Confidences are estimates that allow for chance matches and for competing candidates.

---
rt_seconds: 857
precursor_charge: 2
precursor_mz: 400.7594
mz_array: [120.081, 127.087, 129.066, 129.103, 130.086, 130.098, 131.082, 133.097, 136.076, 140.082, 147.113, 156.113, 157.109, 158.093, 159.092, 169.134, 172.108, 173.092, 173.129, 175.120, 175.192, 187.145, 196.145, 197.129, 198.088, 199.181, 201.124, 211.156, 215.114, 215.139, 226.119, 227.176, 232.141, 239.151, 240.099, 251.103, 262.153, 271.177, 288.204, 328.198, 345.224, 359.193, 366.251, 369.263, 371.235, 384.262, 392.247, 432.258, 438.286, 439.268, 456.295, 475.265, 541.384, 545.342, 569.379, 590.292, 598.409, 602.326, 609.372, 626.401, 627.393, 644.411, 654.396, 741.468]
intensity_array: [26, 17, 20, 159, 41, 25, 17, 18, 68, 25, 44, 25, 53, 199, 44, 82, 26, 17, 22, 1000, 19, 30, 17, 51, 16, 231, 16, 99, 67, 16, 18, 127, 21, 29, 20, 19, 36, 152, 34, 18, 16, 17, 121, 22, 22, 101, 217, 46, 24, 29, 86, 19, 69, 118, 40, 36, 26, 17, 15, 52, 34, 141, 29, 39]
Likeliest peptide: RVLSLGR
Match probability: 99%
PTMs: none
Monoisotopic mass: 799.5028 Da
Precursor mass error: +1.8 ppm
Share of listed intensity explained: 54%
Backbone bonds with an ion: 6 of 6
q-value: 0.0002
Organism: Homo sapiens
Precursor neutral mass: 799.504 Da
Order not fixed by the main ion series: none
Fragment annotation: 175.120 is y1 | 232.141 is y2 | 345.224 is y3 | 432.258 is y4 | 545.342 is y5 | 644.411 is y6 | 369.263 is b3 | 456.295 is b4 | 569.379 is b5 | 626.401 is b6 | 157.109 is y1-H2O | 158.093 is y1-NH3 | 215.114 is y2-NH3 | 328.198 is y3-NH3 | 239.151 is b2-NH3 | 438.286 is b4-H2O | 439.268 is b4-NH3 | 609.372 is b6-NH3 | 541.384 is a5 | 598.409 is a6 | 392.247 is precursor-NH3^2 | 173.129 is int LS-CO | 201.124 is int LS

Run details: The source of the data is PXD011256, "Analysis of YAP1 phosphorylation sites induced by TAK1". This sample is of Homo sapiens origin. Sample conditions: strain: HEK293T; material: cells; genotype: Flag-YAP with HA-TAK1 overexpression; extract: anti-Flag immunoprecipitate (YAP). Digestion enzyme: trypsin. Instrument: LTQ Orbitrap Elite (fragmentation by HCD).